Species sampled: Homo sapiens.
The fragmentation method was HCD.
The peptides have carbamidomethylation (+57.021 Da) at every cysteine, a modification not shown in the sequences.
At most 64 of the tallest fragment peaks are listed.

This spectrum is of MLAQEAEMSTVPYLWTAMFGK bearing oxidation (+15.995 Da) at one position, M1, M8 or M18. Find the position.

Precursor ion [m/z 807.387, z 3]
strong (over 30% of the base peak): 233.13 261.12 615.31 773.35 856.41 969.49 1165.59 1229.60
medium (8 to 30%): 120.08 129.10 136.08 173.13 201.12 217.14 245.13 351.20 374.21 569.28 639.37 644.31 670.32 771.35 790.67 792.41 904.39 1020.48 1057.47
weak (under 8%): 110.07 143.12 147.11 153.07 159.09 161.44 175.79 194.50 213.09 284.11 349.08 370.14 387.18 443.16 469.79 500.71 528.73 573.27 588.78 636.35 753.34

M18 is the modified position, so the peptide reads MLAQEAEMSTVPYLWTAM[Oxidation]FGK. There is a fit between y10(2+) at 615.31, y7 at 856.41 and y10 at 1229.60 and M18, and none between y10(2+) at 615.31, y7 at 856.41 and y10 at 1229.60 and M8. The observation of b7 at 773.35, y7 at 856.41 and y10 at 1229.60 is consistent with M18 and inconsistent with M1.

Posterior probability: 99%
What each peak is: 147.11 [y1]; 351.20 [y3]; 670.32 [y6]; 856.41 [y7]; 969.49 [y8]; 1229.60 [y10]; 615.31 [y10(2+)]; 245.13 [b2]; 573.27 [b5]; 644.31 [b6]; 773.35 [b7]; 904.39 [b8]; 129.10 [y1-H2O]; 792.41 [y7-CH4SO]; 217.14 [a2]; 173.13 [internal TV-CO]; 201.12 [internal TV]; 233.13 [internal PY-CO]; 261.12 [internal PY]; 374.21 [internal PYL]; 120.08 [Imm-F]; 136.08 [Imm-Y]; 159.09 [Imm-W]